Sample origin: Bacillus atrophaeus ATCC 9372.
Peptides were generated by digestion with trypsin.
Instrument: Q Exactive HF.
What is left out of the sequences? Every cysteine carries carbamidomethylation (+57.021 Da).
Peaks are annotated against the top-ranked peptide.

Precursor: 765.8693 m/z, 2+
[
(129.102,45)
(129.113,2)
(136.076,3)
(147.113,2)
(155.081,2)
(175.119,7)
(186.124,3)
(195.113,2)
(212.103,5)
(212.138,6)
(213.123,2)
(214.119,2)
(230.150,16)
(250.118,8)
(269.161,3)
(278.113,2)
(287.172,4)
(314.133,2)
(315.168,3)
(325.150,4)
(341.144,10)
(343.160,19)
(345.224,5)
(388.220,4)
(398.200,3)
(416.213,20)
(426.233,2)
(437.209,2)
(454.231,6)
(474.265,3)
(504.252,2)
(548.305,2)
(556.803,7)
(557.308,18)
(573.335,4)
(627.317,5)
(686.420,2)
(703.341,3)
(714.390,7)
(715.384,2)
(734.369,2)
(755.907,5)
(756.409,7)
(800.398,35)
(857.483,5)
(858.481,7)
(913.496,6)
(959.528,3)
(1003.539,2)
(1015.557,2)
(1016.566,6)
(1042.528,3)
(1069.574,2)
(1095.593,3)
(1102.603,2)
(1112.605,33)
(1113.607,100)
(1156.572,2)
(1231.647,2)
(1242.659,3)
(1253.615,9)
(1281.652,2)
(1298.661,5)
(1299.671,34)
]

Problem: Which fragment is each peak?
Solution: [(175.119, "y(1)"), (504.252, "y(4)"), (703.341, "y(6)"), (800.398, "y(7)"), (913.496, "y(8)"), (1042.528, "y(9)"), (1156.572, "y(10)"), (1253.615, "y(11)"), (627.317, "y(11)++"), (278.113, "b(2)"), (250.118, "a(2)"), (129.113, "R immonium"), (136.076, "Y immonium")]

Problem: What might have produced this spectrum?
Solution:
1. NYPNELPAQSQNR, secure, 99%

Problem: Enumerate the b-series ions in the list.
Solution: b2.